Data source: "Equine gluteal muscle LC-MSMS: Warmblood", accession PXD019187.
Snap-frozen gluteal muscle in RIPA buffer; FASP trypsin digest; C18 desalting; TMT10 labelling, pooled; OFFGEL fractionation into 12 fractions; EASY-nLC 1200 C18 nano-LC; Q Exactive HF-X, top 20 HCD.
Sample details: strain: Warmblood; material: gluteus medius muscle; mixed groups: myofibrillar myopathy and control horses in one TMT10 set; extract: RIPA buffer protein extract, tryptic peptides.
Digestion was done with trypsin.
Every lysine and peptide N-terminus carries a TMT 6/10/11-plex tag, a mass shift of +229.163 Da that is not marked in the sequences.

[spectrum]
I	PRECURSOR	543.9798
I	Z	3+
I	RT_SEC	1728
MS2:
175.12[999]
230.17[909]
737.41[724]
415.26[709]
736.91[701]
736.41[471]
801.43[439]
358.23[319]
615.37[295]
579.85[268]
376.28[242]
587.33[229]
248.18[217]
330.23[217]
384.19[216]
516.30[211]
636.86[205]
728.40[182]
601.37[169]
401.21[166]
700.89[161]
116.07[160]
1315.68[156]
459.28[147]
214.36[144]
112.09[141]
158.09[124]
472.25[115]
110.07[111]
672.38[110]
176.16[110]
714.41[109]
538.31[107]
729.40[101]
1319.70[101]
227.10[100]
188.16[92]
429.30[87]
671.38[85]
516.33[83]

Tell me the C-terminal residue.
Arginine, symbol R.

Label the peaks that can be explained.
mz,ion
175.12,y1
401.21,y3
472.25,y4
415.26,y5^2
636.86,y9^2
358.23,b1
459.28,b2
587.33,b3
801.43,b5
579.85,b6^2
615.37,b7^2
158.09,y1-NH3
384.19,y3-NH3
330.23,a1
538.31,precursor-NH3^3
227.10,internal-PE
429.30,internal-KA
112.09,immonium R-NH3
230.17,tag ion

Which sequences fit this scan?
* QTQVDKAPER: 0.99

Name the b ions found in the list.
b1, b2, b3, b5, b6 and b7.

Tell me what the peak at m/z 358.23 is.
Peak m/z 358.23 -> b1: the first residue (Q), charge 1+.

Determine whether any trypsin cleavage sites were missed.
1; cleavage was missed after K6.

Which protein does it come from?
Smoothelin (SMTN, A0A3Q2GY22), residues 564 to 573.